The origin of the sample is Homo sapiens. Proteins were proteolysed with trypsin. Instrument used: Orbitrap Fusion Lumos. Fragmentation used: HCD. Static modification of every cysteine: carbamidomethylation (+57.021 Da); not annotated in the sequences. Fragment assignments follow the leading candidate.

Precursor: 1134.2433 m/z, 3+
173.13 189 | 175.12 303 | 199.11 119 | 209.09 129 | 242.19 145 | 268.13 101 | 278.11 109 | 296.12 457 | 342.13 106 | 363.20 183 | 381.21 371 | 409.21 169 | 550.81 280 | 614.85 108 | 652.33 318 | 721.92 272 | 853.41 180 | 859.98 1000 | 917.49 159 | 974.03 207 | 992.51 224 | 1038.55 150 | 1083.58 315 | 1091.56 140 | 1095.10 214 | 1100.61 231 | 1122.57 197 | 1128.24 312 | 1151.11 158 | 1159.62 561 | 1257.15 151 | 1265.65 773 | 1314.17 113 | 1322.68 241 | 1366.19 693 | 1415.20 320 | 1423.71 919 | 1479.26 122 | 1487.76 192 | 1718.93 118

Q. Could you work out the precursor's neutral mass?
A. Applying (m/z − 1.00728) × 3 yields 3399.708 Da.

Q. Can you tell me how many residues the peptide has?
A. A total of 29 residues.

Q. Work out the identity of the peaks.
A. 859.98 (y14++), 1423.71 (y24++), 1265.65 (y21++), 1366.19 (y23++), 1159.62 (y19++), 296.12 (b3-H2O), 1415.20 (y24-NH3++), 652.33 (b6-H2O), 1083.58 (y9-NH3), 1128.24 (precursor-H2O+++), 175.12 (y1), 550.81 (y9++), 721.92 (y12++), 1322.68 (y22++), 1100.61 (y9), 1095.10 (y18++), 974.03 (y16++), 1487.76 (y25++), 853.41 (b8-H2O), 409.21 (b4-H2O), 917.49 (y15++), 1151.11 (y19-NH3++), 1257.15 (y21-NH3++), 1038.55 (y17++), 242.19 (internal LK), 209.09 (b2-H2O), 199.11 (a2), 1718.93 (y14), 1314.17 (y22-NH3++), 614.85 (y10++), 342.13 (internal PDE)

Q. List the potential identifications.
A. EPSLKN[Deamidated]SNPDEIEIDFETLKPSTLRELER
Probability: 99%